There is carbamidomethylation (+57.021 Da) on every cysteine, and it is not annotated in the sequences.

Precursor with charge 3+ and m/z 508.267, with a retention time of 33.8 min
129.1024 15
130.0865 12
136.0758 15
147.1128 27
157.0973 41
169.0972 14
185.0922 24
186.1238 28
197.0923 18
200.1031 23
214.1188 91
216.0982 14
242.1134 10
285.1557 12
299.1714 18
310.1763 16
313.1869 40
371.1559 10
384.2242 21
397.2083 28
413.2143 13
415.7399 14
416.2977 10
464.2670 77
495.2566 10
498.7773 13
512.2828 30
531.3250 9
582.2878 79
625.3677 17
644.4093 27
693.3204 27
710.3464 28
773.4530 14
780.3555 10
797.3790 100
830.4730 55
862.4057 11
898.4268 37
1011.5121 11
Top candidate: VNVAQLTSQGQSYK
Probability correct: 0.99
Mods: none | Molecular formula: C65H107N19O23 | Calculated monoisotopic mass: 1521.7787 Da | Intensity explained: 69% | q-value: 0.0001 | From protein: Membrane protein (pilM, P74186) | Organism: Synechocystis sp. | Observed mass: 1521.779 Da
Assigned peaks: 129.1024 is y1-H2O | 130.0865 is y1-NH3 | 136.0758 is Imm-Y | 147.1128 is y1 | 186.1238 is a2 | 197.0923 is b2-NH3 | 200.1031 is internal AQ | 214.1188 is b2 | 216.0982 is internal SQ | 285.1557 is internal NVA | 299.1714 is internal VAQ | 310.1763 is y2 | 313.1869 is b3 | 384.2242 is b4 | 397.2083 is y3 | 413.2143 is internal NVAQ | 495.2566 is b5-NH3 | 512.2828 is b5 | 582.2878 is y5 | 625.3677 is b6 | 693.3204 is y6-NH3 | 710.3464 is y6 | 780.3555 is y7-NH3 | 797.3790 is y7 | 898.4268 is y8 | 1011.5121 is y9

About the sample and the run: Sample from Synechocystis sp. PCC 6803 substr. GT-I. Protease used: trypsin. Tandem mass spectra were obtained on Q Exactive HF by means of HCD fragmentation.